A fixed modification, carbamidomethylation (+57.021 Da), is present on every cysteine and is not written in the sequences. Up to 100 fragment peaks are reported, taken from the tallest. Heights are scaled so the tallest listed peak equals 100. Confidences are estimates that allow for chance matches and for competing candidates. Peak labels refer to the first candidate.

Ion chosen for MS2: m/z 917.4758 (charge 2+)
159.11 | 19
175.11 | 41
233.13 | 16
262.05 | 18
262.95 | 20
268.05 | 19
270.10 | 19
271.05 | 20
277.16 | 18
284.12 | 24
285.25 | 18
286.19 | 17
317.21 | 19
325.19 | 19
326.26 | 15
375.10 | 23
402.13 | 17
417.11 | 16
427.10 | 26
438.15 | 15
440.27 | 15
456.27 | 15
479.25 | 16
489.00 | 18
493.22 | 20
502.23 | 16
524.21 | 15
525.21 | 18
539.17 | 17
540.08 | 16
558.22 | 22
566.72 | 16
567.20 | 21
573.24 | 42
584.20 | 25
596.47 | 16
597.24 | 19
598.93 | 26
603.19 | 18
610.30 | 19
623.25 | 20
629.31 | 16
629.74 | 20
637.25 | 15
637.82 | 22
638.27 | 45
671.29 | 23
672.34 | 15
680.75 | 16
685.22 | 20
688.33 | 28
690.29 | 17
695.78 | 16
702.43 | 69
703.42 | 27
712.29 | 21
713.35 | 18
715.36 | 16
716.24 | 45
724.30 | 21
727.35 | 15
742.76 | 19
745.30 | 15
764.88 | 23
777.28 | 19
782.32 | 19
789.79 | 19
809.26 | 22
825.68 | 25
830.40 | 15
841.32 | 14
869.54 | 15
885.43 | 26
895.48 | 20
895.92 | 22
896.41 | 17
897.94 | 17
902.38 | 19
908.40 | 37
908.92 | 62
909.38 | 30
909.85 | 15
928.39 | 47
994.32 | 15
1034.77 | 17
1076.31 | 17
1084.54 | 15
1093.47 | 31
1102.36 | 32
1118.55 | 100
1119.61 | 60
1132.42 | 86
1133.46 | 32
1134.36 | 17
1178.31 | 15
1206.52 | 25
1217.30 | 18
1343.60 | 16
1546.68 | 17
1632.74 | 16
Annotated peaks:
mz,ion
175.11,y1
375.10,y3
702.43,y6
1118.55,y10
638.27,y11(2+)
716.24,b8
1132.42,b12
1546.68,b16
270.10,y2-H2O
688.33,a8
908.40,prec-H2O(2+)
703.42,y6 iso1
1119.61,y10 iso1
1133.46,b12 iso1
Proposed sequence: AGGSTGERPFGDIITSIR, probability 0.90
PTMs: none
Molecular formula: C78H128N24O27
Theoretical neutral mass: 1832.9381 Da
Mass error: -0.6 ppm
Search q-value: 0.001
Protein: Cytochrome b559 subunit alpha (psbE, Q10YT0)
Protein positions: 2-19
Measured neutral mass: 1832.937 Da
Residues whose order the peaks leave open: A1-E7, P9-D12, I13-T15

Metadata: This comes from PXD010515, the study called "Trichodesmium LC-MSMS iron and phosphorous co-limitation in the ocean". The sample is from Trichodesmium erythraeum IMS101. Experimental condition: strain: IMS101. Cleavage enzyme: trypsin. Instrument: Orbitrap Fusion. Fragment m/z values are accurate only to about 0.5.